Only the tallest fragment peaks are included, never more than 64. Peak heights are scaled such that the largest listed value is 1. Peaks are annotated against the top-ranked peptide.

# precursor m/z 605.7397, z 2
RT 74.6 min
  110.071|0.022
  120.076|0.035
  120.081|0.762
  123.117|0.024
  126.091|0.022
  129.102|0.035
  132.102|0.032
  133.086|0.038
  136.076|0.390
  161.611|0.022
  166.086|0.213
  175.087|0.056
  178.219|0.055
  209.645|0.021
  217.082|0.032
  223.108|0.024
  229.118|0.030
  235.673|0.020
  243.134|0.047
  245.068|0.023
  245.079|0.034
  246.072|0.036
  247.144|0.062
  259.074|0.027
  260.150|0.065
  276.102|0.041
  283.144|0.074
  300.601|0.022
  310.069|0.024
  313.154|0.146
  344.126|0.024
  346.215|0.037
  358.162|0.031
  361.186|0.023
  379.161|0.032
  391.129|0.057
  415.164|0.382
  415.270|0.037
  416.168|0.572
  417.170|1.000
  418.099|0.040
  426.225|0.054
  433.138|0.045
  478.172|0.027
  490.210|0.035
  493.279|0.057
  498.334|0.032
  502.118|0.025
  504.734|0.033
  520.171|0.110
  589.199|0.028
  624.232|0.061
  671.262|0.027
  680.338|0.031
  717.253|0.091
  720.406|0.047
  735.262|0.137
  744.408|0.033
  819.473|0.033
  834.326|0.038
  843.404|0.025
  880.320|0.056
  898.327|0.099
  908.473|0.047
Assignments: y1+ 166.09, y2+ 313.15, b2+ 276.10, b3+ 391.13, b4+ 520.17, b6+ 735.26, b7+ 898.33, b2-NH3+ 259.07, b5-H2O+ 589.20, b6-CH4SO+ 671.26, b6-H2O+ 717.25, b7-CH4SO+ 834.33, b7-H2O+ 880.32, int SQY 379.16, imm F 120.08, imm Y 136.08
Assignment: M(ox)QDESQYFF
Probability correct: 0.99
Monoisotopic mass: 1209.4648 Da; Bond coverage: 6 of 8; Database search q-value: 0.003; Source protein: Sialic acid-binding Ig-like lectin 10 (SIGLEC10, Q96LC7); Position in protein: 110-118; Neutral mass: 1209.465 Da

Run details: organism=Homo sapiens. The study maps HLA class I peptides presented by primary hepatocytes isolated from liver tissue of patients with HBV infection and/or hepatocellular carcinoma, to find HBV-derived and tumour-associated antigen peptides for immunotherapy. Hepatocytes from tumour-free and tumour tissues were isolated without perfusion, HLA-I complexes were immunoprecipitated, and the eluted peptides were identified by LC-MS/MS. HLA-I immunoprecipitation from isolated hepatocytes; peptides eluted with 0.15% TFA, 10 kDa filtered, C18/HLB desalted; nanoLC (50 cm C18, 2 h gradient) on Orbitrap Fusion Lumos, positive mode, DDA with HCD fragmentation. Experimental condition: extract: HLA-I bound peptides (immunoprecipitation). The peptides were measured without protease digestion. The peptide ions were fragmented by HCD; the mass spectrometer was Orbitrap Fusion Lumos.